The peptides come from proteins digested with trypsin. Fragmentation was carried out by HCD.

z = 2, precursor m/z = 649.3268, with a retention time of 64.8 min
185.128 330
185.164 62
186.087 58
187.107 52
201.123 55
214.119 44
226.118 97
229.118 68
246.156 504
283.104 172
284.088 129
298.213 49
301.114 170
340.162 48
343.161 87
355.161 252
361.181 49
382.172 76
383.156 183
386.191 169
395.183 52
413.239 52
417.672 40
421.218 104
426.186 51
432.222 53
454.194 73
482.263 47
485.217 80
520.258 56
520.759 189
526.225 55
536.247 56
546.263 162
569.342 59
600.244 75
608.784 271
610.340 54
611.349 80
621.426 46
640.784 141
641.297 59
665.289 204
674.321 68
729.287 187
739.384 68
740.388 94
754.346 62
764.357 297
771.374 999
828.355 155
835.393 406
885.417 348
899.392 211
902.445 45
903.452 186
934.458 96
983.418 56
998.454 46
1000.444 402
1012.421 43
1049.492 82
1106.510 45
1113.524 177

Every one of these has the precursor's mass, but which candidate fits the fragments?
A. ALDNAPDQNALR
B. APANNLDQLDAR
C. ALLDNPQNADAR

C.

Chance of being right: 0.99
Fragment assignments: 185.128 b2, 201.123 int LD-28, 226.118 int PQ, 229.118 int LD, 246.156 y2, 298.213 b3, 340.162 int NPQ, 343.161 int LDN, 361.181 y3, 386.191 y7^2+, 413.239 b4, 432.222 y4, 526.225 int PQNAD, 546.263 y5, 674.321 y6, 754.346 y7-17, 771.374 y7, 885.417 y8, 983.418 y9-17, 1000.444 y9, 1106.510 b11-17, 1113.524 y10
Apparently also in the isolation window: QGDVAVEDYM[Oxidation]R (2+, m/z 649.79): 186.087 b2, 301.114 b3, 485.217 y3, 600.244 y4, 729.287 y5, 828.355 y6, 899.392 y7